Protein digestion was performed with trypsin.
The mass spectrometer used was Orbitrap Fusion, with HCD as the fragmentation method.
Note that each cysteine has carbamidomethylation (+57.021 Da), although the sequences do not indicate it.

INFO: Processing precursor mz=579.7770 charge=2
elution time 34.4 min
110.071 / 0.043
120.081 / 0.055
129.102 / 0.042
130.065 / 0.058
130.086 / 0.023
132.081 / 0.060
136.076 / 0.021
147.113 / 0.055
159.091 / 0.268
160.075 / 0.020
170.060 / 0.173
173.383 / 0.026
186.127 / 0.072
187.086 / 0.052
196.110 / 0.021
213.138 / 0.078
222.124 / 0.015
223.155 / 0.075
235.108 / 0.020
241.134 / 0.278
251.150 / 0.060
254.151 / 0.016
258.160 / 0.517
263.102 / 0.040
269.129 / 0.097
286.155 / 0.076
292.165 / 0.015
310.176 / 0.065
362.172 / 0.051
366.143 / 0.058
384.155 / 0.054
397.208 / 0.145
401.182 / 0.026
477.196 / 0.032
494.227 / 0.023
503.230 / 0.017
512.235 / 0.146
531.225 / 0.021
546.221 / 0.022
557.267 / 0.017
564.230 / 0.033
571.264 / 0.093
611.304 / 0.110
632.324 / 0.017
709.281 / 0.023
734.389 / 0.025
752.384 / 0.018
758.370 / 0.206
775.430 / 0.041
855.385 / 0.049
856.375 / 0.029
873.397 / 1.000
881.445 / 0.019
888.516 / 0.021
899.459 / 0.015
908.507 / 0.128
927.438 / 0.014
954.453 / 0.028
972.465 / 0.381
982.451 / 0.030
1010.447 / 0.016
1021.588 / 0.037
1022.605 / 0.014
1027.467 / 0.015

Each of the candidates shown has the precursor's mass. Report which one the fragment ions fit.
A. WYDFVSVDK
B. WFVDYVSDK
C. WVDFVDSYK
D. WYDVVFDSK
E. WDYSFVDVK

Answer: C

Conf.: firm
What each peak is: 120.081: immonium F, 129.102: y(1)-H2O, 130.086: y(1)-NH3, 136.076: immonium Y, 147.113: y(1), 159.091: immonium W, 235.108: int. DF-CO, 258.160: a(2), 263.102: int. DF, 286.155: b(2), 292.165: y(2)-H2O, 310.176: y(2), 362.172: int. VDF, 397.208: y(3), 401.182: b(3), 477.196: int. DFVD, 494.227: y(4)-H2O, 512.235: y(4), 571.264: precursor-NH3(2+), 611.304: y(5), 758.370: y(6), 855.385: y(7)-H2O, 856.375: y(7)-NH3, 873.397: y(7), 954.453: y(8)-H2O, 972.465: y(8)